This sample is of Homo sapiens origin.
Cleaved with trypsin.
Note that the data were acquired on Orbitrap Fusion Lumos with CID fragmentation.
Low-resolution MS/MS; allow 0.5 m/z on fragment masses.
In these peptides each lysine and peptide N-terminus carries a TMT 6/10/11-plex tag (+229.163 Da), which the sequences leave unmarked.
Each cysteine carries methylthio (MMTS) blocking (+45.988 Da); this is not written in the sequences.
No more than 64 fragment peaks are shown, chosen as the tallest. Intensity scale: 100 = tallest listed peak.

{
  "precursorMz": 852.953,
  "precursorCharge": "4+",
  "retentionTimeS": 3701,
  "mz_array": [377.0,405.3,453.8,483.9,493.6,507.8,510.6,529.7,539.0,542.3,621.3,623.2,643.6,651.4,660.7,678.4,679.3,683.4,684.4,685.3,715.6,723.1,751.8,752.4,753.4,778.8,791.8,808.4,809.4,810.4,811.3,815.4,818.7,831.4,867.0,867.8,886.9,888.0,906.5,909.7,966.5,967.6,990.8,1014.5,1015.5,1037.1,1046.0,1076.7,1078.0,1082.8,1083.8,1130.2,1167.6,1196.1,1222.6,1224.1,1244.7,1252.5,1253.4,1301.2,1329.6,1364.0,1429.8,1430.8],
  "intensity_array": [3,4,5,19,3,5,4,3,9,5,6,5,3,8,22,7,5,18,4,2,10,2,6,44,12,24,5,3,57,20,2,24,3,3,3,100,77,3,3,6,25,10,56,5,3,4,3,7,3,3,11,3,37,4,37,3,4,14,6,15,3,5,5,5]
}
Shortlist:
* GPTGPIGPP[+15.9949]GPAGQP[+15.9949]GDKGEGGAP[+15.9949]GLP[+15.9949]GIAGPR [0.35]
Precursor neutral mass: 3407.783 Da
Annotated peaks: 483.9 = y_10(2+), 539.0 = b_10(2+) or y_12-18(2+), 542.3 = b_4, 621.3 = b_5-18, 660.7 = y_19(3+), 683.4 = y_7, 684.4 = y_7 13C, 715.6 = b_14(2+), 752.4 = b_6, 753.4 = b_6 13C, 778.8 = y_23(3+), 809.4 = b_7, 810.4 = b_7 13C, 867.8 = y_26(3+), 886.9 = y_27(3+), 906.5 = b_8, 966.5 = y_10, 967.6 = y_10 13C, 990.8 = y_19(2+), 1167.6 = y_23(2+), 1244.7 = b_12, 1252.5 = y_25(2+), 1429.8 = b_14, 1430.8 = b_14 13C